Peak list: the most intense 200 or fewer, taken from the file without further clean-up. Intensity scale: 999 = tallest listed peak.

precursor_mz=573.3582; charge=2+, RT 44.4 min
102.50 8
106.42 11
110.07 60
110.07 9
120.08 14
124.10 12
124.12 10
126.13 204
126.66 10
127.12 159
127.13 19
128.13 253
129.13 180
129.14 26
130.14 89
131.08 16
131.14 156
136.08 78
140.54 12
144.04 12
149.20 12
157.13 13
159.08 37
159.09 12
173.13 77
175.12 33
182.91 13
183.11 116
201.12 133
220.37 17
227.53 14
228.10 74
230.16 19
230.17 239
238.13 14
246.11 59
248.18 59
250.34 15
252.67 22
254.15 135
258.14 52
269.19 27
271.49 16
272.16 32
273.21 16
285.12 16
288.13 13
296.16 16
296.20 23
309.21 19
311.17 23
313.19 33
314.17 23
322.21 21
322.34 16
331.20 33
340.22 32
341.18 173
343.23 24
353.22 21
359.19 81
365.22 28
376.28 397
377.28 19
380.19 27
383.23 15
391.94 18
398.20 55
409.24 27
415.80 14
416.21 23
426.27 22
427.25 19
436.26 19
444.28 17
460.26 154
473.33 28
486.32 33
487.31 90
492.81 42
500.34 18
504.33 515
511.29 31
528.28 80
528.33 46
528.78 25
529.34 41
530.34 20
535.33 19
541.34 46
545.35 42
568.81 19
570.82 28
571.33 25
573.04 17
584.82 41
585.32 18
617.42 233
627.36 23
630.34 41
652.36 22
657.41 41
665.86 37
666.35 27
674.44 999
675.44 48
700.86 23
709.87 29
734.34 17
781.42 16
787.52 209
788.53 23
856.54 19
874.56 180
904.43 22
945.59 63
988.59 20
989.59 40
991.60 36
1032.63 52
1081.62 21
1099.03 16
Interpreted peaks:
  674.44 y4
  504.33 y2
  376.28 y1
  128.13 reporter ion
  230.17 cleaved tag
  617.42 y3
  787.52 y5
  126.13 reporter ion
  129.13 reporter ion
  874.56 y6
  341.18 b4-H2O
  127.12 reporter ion
  131.14 reporter ion
  254.15 b3-H2O
  201.12 b2
  183.11 b2-H2O
  487.31 y2-NH3
  130.14 reporter ion
  359.19 b4
  173.13 a2
  228.10 internal SAS-H2O
  945.59 y7
  246.11 internal SAS
  1032.63 y8
  258.14 internal SLG
  675.44 y4 isotope
  657.41 y4-NH3
  159.08 internal SA
  331.20 a4
  486.32 y2-H2O
  272.16 b3
  511.29 b6-H2O
  129.14 reporter ion
  788.53 y5 isotope
  377.28 y1 isotope
  127.13 reporter ion
  131.08 internal SA-CO
Best candidate: ISASLGLQK(tmt) (confident)
Modified residues: a TMT 6/10/11-plex tag on K9
Share of listed intensity explained: 70%
Observed mass: 1144.702 Da

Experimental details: Organism(s): Felis catus. Recorded for this sample: material: kidney medulla. Digestion protease: trypsin. Spectra were acquired on Orbitrap Fusion Lumos.